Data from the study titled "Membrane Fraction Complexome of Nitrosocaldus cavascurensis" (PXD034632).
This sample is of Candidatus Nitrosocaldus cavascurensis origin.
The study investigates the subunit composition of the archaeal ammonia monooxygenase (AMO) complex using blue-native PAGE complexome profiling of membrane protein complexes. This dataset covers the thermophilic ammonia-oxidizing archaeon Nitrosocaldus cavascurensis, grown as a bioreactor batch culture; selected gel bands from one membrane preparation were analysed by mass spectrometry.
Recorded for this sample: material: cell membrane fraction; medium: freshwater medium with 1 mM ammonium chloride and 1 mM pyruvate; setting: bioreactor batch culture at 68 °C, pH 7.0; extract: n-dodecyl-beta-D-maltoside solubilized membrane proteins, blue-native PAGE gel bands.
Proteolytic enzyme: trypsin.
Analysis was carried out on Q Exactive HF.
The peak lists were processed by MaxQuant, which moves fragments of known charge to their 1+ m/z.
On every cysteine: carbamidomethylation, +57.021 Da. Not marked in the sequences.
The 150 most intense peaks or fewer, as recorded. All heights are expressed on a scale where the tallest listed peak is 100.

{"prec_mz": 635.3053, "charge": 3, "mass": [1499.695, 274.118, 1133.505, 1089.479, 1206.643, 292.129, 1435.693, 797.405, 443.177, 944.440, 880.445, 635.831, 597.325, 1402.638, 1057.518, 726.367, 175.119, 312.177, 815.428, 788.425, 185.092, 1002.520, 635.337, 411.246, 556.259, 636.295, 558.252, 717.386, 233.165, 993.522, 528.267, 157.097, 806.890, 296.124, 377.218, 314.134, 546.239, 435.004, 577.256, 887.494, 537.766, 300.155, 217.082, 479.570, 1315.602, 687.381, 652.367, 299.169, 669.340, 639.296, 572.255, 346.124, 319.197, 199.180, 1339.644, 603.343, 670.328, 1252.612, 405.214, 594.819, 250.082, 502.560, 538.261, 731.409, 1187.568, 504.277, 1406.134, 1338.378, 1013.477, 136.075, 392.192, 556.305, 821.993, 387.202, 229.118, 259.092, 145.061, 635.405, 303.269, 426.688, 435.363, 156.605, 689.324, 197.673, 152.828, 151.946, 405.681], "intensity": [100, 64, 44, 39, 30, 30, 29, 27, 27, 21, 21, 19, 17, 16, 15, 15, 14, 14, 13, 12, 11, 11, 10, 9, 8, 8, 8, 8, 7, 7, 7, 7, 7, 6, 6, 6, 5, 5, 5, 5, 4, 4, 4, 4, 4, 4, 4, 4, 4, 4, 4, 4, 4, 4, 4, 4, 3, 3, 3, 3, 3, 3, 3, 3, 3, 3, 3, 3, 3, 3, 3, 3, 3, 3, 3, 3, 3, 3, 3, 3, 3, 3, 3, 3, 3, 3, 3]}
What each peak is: y1 at 175.119; y2 at 312.177; y3 at 411.246; y4 at 597.325; y4++ at 299.169; y5 at 726.367; y6 at 797.405; y7 at 944.440; y8 at 1057.518; y10 at 1315.602; y11 at 1402.638; y12 at 1499.695; y13++ at 806.890; y13+++ at 538.261; b2 at 145.061; b3 at 292.129; b4 at 405.214; y7-CH4SO at 880.445; y8-CH4SO at 993.522; y12-CH4SO at 1435.693; b3-H2O at 274.118; b4-H2O at 387.202; a4 at 377.218; int(PS-CO) at 157.097; int(PS) at 185.092; int(SE) at 217.082; int(EE) at 259.092; int(PSE-H2O) at 296.124; int(PSE) at 314.134; int(SEE) at 346.124; int(PSEE) at 443.177; int(PSEEI) at 556.259
Proposed peptide: GSFLPSEEIM(ox)AEWVHR
Match confidence: secure
PTMs: oxidation on M10
Theoretical neutral mass: 1902.8934 Da
Error: +0.3 ppm
Matched intensity: 59%
Bonds covered: 13 of 15
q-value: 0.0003
Source protein: Putative cytochrome oxidase assembly protein (ctaA, A0A2K5ASX1)
Taxon: Candidatus Nitrosocaldus
Precursor neutral mass: 1902.894 Da